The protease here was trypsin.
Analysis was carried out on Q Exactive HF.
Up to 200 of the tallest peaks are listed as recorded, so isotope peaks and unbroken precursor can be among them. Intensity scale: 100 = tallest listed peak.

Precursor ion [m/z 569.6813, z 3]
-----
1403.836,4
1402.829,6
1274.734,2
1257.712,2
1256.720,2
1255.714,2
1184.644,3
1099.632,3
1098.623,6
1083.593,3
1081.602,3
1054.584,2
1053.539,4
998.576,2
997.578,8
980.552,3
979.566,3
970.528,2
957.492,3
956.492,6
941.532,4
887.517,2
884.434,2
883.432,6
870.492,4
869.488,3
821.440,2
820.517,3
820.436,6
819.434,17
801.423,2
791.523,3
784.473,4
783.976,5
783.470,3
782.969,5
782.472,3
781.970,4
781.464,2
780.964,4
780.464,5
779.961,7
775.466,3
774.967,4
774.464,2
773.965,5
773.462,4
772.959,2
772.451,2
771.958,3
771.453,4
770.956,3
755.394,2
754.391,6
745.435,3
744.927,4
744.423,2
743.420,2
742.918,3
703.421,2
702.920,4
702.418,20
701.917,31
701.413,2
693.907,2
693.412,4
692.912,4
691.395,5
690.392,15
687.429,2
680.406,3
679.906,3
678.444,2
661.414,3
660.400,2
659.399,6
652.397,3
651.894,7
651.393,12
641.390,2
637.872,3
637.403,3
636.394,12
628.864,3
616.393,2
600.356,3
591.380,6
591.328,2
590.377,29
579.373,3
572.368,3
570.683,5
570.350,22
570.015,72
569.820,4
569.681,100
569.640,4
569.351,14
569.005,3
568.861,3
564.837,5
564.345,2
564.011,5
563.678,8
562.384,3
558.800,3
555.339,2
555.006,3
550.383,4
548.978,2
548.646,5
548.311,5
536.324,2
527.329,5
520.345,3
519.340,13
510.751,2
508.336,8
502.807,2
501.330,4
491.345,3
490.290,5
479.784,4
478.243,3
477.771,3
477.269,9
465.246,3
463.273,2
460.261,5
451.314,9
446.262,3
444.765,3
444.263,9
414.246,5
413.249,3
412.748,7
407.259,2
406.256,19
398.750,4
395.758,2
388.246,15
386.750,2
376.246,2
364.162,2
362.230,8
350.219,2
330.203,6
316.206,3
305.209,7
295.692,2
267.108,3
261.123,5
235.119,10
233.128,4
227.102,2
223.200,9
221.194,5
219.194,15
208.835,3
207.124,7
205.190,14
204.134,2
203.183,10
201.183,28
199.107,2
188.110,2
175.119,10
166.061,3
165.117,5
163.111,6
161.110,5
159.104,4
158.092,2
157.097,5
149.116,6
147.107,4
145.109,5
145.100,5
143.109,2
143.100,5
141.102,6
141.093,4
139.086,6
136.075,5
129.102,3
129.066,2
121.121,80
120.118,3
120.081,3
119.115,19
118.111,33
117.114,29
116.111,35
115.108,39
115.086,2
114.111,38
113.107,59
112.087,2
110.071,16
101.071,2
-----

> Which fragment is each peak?
112.087 -> imm(R-NH3); 113.107 -> reporter ion; 114.111 -> reporter ion; 115.108 -> reporter ion; 116.111 -> reporter ion; 117.114 -> reporter ion; 118.111 -> reporter ion; 119.115 -> reporter ion; 120.118 -> reporter ion; 121.121 -> reporter ion; 305.209 -> tag ion; 386.750 -> b4^2; 406.256 -> b1; 407.259 -> b1 isotope; 444.263 -> b5^2; 444.765 -> b5^2 isotope; 451.314 -> y1; 479.784 -> b6^2; 508.336 -> y2; 536.324 -> b7^2; 563.678 -> p-H2O^3; 564.011 -> p-H2O^3 isotope; 564.345 -> p-H2O^3 2nd isotope; 564.837 -> b8^2; 569.681 -> p^3; 570.015 -> p^3 isotope; 570.350 -> p^3 2nd isotope; 570.683 -> p^3 3rd isotope; 579.373 -> y3; 600.356 -> b9^2; 616.393 -> b3; 628.864 -> b10^2; 636.394 -> y4; 637.403 -> y4 isotope; 651.393 -> y10^2; 651.894 -> y10^2 isotope; 652.397 -> y10^2 2nd isotope; 820.517 -> y6; 870.492 -> b5-NH3; 887.517 -> b5; 941.532 -> b6-NH3; 1256.720 -> b10

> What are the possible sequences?
(itraq8)-TPIRDALGAGK(itraq8)
How sure: 0.98
Close rivals: -

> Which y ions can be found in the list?
y1, y2, y3, y4, y6 and y10.

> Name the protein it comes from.
ribose-5-phosphate isomerase (A0A3B6NK64), residues 256 to 266; it is shared, with other genes numbering 2.